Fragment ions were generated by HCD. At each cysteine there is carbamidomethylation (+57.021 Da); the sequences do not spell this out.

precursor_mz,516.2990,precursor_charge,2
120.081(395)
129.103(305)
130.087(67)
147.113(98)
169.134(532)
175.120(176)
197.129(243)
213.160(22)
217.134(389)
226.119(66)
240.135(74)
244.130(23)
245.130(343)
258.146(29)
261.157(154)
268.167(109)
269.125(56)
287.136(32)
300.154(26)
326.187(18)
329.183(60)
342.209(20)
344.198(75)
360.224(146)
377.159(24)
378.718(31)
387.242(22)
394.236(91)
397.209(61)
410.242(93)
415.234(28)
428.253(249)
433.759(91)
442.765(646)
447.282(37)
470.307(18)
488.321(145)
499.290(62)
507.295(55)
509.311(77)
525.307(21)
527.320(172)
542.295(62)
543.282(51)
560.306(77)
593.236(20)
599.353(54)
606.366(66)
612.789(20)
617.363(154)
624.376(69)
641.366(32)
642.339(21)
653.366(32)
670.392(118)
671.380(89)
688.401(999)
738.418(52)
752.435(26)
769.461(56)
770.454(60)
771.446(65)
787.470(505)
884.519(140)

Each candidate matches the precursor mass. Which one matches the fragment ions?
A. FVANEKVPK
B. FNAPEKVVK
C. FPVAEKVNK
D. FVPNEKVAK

FPVAEKVNK, choice C.

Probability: 0.99
Peaks accounted for: 688.401 y6+ | 442.765 y8++ | 169.134 int. PV-CO | 787.470 y7+ | 120.081 imm F | 217.134 a2+ | 245.130 b2+ | 129.103 y1-H2O+ | 428.253 int. VAEK | 197.129 int. PV | 261.157 y2+ | 617.363 y5+ | 360.224 y3+ | 488.321 y4+ | 884.519 y8+ | 670.392 y6-H2O+ | 268.167 int. PVA | 147.113 y1+ | 433.759 y8-H2O++ | 394.236 y7++ | 671.380 y6-NH3+ | 344.198 b3+ | 240.135 int. EK-H2O | 624.376 int. PVAEKV | 130.087 y1-NH3+ | 771.446 b7+ | 397.209 int. PVAE | 329.183 int. AEK | 769.461 y7-H2O+ | 507.295 precursor-H2O++ | 599.353 y5-H2O+ | 258.146 int. EK | 415.234 b4+ | 300.154 int. VAE | 244.130 y2-NH3+ | 387.242 a4+ | 525.307 int. PVAEK | 326.187 b3-H2O+ | 470.307 y4-H2O+